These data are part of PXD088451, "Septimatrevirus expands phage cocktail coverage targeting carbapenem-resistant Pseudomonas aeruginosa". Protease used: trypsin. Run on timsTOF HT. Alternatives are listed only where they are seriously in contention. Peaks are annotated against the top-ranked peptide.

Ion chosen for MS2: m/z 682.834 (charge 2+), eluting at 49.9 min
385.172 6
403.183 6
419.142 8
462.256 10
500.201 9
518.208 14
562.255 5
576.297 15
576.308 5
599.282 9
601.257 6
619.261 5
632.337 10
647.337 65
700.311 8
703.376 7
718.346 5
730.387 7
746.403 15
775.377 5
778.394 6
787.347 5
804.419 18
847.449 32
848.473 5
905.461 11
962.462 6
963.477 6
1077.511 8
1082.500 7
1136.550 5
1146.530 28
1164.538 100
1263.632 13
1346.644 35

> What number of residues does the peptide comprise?
It has 13 residues.

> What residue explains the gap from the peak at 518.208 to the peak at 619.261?
Gap of 101.053 observed, consistent with residue mass 101.048 for threonine (T).

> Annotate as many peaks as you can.
1164.538 is y11, 647.337 is y6, 847.449 is y8, 1146.530 is y11-H2O, 746.403 is y7, 576.297 is y5, 518.208 is b5, 462.256 is y4, 500.201 is b5-H2O, 419.142 is int(SDDT), 700.311 is b7-H2O, 1077.511 is y10, 403.183 is b4, 385.172 is b4-H2O, 619.261 is b6

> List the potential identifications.
TVSDDTVANTVDK (confident, 99%)

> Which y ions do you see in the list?
y4, y5, y6, y7, y8, y10 and y11.

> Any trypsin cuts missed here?
None present.

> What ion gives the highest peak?
For m/z 1164.538, the assignment is y11: the last 11 residues (SDDTVANTVDK), charge 1+.